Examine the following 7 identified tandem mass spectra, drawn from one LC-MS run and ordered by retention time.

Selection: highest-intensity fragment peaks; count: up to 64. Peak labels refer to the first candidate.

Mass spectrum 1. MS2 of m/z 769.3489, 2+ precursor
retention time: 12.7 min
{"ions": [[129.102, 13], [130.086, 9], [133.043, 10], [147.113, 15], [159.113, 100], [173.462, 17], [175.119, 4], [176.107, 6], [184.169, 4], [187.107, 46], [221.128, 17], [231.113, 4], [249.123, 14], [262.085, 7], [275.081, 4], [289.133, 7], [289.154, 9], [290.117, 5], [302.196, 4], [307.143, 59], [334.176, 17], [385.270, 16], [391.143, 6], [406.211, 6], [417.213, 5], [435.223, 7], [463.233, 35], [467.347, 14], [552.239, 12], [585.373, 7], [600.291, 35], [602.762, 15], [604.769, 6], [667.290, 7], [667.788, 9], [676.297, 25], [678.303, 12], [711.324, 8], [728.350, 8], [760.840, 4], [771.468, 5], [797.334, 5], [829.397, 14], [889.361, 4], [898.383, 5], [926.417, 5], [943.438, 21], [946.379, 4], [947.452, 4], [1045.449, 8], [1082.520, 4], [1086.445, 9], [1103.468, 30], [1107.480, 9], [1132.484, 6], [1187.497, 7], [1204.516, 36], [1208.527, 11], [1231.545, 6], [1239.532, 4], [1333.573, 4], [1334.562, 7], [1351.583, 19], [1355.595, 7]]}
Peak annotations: 147.113 y1, 307.143 y2, 406.211 y3, 463.233 y4, 600.291 y5, 728.350 y6, 829.397 y7, 943.438 y8, 1103.468 y9, 552.239 y9^2, 1204.516 y10, 602.762 y10^2, 1351.583 y11, 676.297 y11^2, 187.107 b2, 334.176 b3, 435.223 b4, 1132.484 b10, 1231.545 b11, 129.102 y1-H2O, 130.086 y1-NH3, 289.133 y2-H2O, 290.117 y2-NH3, 711.324 y6-NH3, 926.417 y8-NH3, 1086.445 y9-NH3, 1187.497 y10-NH3, 1333.573 y11-H2O, 1334.562 y11-NH3, 667.290 y11-H2O^2, 667.788 y11-NH3^2, 417.213 b4-H2O, 159.113 a2, 760.840 precursor-NH3^2, 221.128 internal FT-CO, 231.113 internal FT-H2O, 249.123 internal FT, 262.085 internal TC(cam), 275.081 internal C(cam)N, 133.043 immonium C(cam)
Candidate sequences:
#1 SVFTC(cam)NTQHGVC(cam)K	very high
Cleavages seen: 11 of 12; Neutral mass: 1536.683 Da

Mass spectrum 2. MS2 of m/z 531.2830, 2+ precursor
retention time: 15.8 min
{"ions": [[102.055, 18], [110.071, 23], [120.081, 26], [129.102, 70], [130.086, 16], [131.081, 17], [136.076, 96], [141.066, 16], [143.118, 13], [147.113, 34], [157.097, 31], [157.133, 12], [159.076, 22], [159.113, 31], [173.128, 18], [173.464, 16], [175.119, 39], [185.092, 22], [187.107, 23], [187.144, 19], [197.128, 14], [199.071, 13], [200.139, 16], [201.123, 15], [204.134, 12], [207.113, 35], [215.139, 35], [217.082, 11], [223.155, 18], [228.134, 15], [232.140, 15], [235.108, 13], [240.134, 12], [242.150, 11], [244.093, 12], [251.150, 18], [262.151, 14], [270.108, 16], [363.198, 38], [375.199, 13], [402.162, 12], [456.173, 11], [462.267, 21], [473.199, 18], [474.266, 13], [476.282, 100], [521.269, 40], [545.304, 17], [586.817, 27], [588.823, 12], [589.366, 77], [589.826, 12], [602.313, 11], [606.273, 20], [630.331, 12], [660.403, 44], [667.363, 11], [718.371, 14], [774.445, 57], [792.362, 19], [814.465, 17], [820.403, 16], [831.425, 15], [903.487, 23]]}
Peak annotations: 175.119 y1, 262.151 y2, 363.198 y3, 476.282 y4, 589.366 y5, 660.403 y6, 774.445 y7, 903.487 y8, 159.076 b2, 402.162 b4, 473.199 b5, 141.066 b2-H2O, 270.108 b3-H2O, 456.173 b5-NH3, 131.081 a2, 102.055 immonium E
Candidate sequences:
#1 ASENAILTSR	very high
Cleavages seen: 8 of 9; Neutral mass: 1060.551 Da

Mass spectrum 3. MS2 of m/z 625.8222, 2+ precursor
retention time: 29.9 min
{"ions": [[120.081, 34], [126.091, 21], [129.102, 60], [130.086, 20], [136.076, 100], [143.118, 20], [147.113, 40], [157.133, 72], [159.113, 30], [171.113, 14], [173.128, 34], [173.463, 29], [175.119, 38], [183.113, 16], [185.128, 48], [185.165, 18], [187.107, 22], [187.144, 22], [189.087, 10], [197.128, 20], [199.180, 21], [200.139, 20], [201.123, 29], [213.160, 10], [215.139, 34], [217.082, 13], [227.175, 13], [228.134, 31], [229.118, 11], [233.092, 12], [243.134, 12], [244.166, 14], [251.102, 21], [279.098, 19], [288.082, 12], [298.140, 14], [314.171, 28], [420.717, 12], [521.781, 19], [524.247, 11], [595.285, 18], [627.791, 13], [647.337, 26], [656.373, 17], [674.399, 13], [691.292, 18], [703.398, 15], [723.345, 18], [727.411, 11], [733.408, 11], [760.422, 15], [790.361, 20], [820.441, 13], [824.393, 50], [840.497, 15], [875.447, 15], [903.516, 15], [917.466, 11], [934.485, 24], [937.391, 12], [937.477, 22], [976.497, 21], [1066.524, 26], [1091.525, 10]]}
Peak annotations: 175.119 y1, 524.247 y4, 595.285 y5, 298.140 y5^2, 723.345 y6, 824.393 y7, 937.477 y8, 1066.524 y9, 185.128 b2, 314.171 b3, 656.373 b6, 727.411 b7, 157.133 a2, 136.076 immonium Y
Candidate sequences:
#1 AIEITQAAYDR	very high
Cleavages seen: 7 of 10; Neutral mass: 1249.630 Da

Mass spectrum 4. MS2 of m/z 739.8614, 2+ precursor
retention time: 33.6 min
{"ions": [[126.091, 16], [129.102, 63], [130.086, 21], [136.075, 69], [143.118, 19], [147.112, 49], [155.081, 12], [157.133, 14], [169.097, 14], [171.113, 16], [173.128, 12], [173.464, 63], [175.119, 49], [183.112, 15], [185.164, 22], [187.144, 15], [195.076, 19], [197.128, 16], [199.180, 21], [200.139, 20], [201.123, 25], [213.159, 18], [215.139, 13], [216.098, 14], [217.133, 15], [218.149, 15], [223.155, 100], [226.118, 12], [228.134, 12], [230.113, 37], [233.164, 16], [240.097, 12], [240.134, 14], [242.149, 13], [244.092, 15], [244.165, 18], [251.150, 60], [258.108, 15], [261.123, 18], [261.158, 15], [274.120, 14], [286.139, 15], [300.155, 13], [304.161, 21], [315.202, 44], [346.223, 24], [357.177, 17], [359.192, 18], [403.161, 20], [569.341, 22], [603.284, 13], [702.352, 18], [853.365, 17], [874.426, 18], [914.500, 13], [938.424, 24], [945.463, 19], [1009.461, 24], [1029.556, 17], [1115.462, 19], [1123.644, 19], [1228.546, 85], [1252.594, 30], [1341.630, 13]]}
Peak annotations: 175.119 y1, 304.161 y2, 938.424 y8, 1009.461 y9, 300.155 b3, 357.177 b4, 945.463 b10, 874.426 y8-CH4SO
Candidate sequences:
#1 ADIGLAGM(ox)TVTEER	high
Cleavages seen: 7 of 13; Neutral mass: 1477.708 Da

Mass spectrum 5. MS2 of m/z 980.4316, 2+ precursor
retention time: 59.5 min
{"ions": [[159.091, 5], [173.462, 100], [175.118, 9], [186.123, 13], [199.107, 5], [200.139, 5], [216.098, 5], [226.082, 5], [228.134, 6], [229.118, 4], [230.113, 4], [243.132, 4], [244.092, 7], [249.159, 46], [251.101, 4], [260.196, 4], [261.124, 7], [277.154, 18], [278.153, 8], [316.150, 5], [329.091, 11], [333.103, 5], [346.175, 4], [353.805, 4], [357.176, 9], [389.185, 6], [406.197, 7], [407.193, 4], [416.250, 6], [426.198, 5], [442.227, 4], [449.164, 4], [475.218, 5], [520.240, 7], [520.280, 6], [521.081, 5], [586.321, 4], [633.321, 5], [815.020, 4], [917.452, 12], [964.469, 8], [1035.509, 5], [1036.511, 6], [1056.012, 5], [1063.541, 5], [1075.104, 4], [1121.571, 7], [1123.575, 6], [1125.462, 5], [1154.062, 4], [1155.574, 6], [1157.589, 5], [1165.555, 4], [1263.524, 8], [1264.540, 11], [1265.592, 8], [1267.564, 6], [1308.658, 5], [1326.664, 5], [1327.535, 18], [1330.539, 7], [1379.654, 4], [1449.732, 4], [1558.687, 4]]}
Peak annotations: 278.153 y2, 407.193 y3, 520.280 y4, 1327.535 y11, 277.154 b2, 406.197 b3, 520.240 b4, 633.321 b5, 261.124 y2-NH3, 389.185 y3-H2O, 249.159 a2, 316.150 internal ISD, 357.176 internal IEN
Candidate sequences:
#1 YIENISDDDIM(ox)DLEMK	very high
Cleavages seen: 7 of 15; Neutral mass: 1958.849 Da

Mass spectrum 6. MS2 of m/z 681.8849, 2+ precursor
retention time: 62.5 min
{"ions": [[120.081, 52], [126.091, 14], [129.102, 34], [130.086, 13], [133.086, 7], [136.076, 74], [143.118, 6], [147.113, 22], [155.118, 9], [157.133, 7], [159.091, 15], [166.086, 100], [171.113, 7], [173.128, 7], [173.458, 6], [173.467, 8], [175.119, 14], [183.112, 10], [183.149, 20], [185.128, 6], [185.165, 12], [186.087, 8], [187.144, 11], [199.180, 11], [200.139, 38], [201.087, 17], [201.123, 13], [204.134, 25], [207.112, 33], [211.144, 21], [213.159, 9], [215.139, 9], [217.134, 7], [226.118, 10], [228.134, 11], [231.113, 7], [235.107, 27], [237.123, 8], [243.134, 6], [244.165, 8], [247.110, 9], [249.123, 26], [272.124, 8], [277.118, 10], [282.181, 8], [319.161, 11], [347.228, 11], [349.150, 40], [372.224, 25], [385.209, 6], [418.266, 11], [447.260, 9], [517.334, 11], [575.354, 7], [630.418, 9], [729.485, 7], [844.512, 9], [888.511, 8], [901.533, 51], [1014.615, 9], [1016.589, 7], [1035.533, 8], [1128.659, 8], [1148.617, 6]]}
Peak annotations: 147.113 y1, 347.228 y3, 418.266 y4, 517.334 y5, 630.418 y6, 729.485 y7, 844.512 y8, 901.533 y9, 1014.615 y10, 1128.659 y11, 235.107 b2, 349.150 b3, 129.102 y1-H2O, 130.086 y1-NH3, 207.112 a2, 272.124 internal GDV, 385.209 internal IGDV, 136.076 immonium Y
Candidate sequences:
#1 YANIGDVIVATVK	very high
Cleavages seen: 10 of 12; Neutral mass: 1361.755 Da

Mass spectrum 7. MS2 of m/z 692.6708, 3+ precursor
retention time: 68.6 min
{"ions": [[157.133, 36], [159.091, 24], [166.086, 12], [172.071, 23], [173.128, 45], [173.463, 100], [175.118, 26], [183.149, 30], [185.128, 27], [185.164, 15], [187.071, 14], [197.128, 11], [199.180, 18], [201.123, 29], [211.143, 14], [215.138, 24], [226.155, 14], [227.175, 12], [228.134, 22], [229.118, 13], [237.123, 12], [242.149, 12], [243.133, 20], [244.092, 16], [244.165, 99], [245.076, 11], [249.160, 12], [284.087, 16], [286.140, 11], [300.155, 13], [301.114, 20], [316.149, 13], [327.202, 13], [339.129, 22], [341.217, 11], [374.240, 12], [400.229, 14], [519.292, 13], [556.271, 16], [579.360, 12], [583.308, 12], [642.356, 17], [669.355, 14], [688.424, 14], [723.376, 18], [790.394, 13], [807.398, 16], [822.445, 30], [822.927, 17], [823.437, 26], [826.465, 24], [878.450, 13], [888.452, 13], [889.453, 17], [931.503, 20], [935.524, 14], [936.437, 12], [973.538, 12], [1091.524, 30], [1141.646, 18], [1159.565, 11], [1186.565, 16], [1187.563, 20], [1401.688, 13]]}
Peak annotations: 244.165 y2, 826.465 y7, 973.538 y8, 822.927 y14^2, 888.452 y15^2, 172.071 b2, 301.114 b3, 226.155 y2-H2O, 284.087 b3-NH3
Candidate sequences:
#1 GNEMTDVLNEFPELKDPK	high
Cleavages seen: 6 of 17; Neutral mass: 2074.991 Da

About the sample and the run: Protein cleavage by trypsin. Instrument: Orbitrap Fusion; fragmentation: HCD.